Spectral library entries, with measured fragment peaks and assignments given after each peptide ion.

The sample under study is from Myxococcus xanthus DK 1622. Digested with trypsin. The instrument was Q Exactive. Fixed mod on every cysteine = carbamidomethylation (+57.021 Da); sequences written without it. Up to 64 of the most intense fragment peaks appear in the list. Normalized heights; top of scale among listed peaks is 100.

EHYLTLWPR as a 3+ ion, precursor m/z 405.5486
84.0451 = 9 <Imm-E-H2O>;
84.0814 = 7;
86.0971 = 100 <Imm-L/I>;
87.0560 = 5;
102.0555 = 4 <a1>;
110.0717 = 7 <Imm-H>;
120.0812 = 6;
129.0662 = 4;
129.1025 = 6;
130.0655 = 7;
130.0866 = 3;
132.0808 = 6;
136.0755 = 4 <Imm-Y>;
136.5895 = 4 <y2^2>;
140.0818 = 2;
141.0661 = 5;
143.1180 = 34;
147.1128 = 5;
158.0924 = 5 <y1-NH3>;
159.0917 = 69 <Imm-W>;
170.0603 = 5;
171.1127 = 9;
175.1189 = 36 <y1>;
187.0863 = 10;
197.1284 = 38 <int. LT-H2O>;
200.1394 = 4;
215.1387 = 9 <int. LT>;
221.1189 = 7 <y3-NH3^2>;
225.1235 = 7;
228.1343 = 2;
244.1298 = 2;
249.0984 = 18 <b2-H2O>;
249.1289 = 3;
254.1613 = 3 <y2-H2O>;
255.1449 = 10 <y2-NH3>;
258.1352 = 2;
267.1086 = 25 <b2>;
272.1717 = 63 <y2>;
285.1559 = 4;
290.6473 = 3;
301.1298 = 3 <int. HY>;
313.6515 = 3 <b5-H2O^2>;
333.1920 = 6;
393.7126 = 3;
402.2240 = 5;
412.1598 = 10 <b3-H2O>;
422.2323 = 2;
430.1716 = 23 <b3>;
458.2512 = 37 <y3>;
458.7692 = 2;
461.2878 = 3;
487.2770 = 9;
497.2496 = 2;
525.2467 = 2 <b4-H2O>;
543.2526 = 6 <b4>;
571.3354 = 11 <y4>;
576.3123 = 7;
608.2830 = 6;
626.2925 = 14 <b5-H2O>;
644.3032 = 5 <b5>;
689.3992 = 5;
739.3772 = 3 <b6-H2O>;
786.4124 = 3;
803.4404 = 11
Probability correct: 99%

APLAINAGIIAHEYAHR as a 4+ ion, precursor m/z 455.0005
129.1023 = 13;
130.0861 = 6;
136.0757 = 8 <Imm-Y>;
141.1024 = 22 <a2>;
143.1182 = 22 <int. GI-CO>;
147.1129 = 7;
157.1336 = 21 <int. LA-CO>;
158.0924 = 8 <y1-NH3>;
169.0974 = 22 <b2>;
171.1127 = 10 <int. GI>;
173.1288 = 14;
175.1190 = 44 <y1>;
181.1087 = 8 <int. AH-CO>;
183.1494 = 23 <int. PL-CO>;
185.1287 = 12 <int. LA>;
186.0871 = 8 <int. NA>;
192.0767 = 9;
199.1807 = 8 <int. II-CO>;
209.1035 = 28 <int. AH>;
211.1443 = 20 <int. PL>;
217.1370 = 17;
219.6571 = 7;
227.1751 = 6 <int. II>;
241.0821 = 6;
242.1496 = 8 <int. AGI>;
267.1081 = 11 <int. HE>;
272.1713 = 8;
282.1813 = 53 <b3>;
284.1972 = 11 <int. GII>;
290.6758 = 6;
294.1818 = 21;
312.1782 = 8 <y2>;
322.1880 = 12 <int. IAH>;
325.2223 = 15 <a4>;
332.8380 = 9 <y8^3>;
338.1464 = 9 <int. AHE>;
353.2187 = 50 <b4>;
356.1090 = 7;
367.2702 = 8;
383.2146 = 15 <y3>;
395.2665 = 12 <int. PLAI>;
406.6935 = 100 <y6^2>;
424.6932 = 7;
437.3389 = 65;
438.3073 = 16 <a5>;
442.2121 = 60 <y7^2>;
446.2867 = 9;
466.3028 = 23 <b5>;
498.7544 = 72 <y8^2>;
506.2617 = 11;
507.2602 = 11;
546.2785 = 39 <y4>;
555.2950 = 12 <y9^2>;
563.3223 = 7 <b6-NH3>;
578.2943 = 6;
580.3467 = 31 <b6>;
583.8072 = 35 <y10^2>;
619.3270 = 15 <y11^2>;
620.3409 = 8;
675.3206 = 69 <y5>;
708.4013 = 6 <b8>;
812.3795 = 41 <y6>;
883.4166 = 38 <y7>;
996.4993 = 13 <y8>
Probability correct: 98%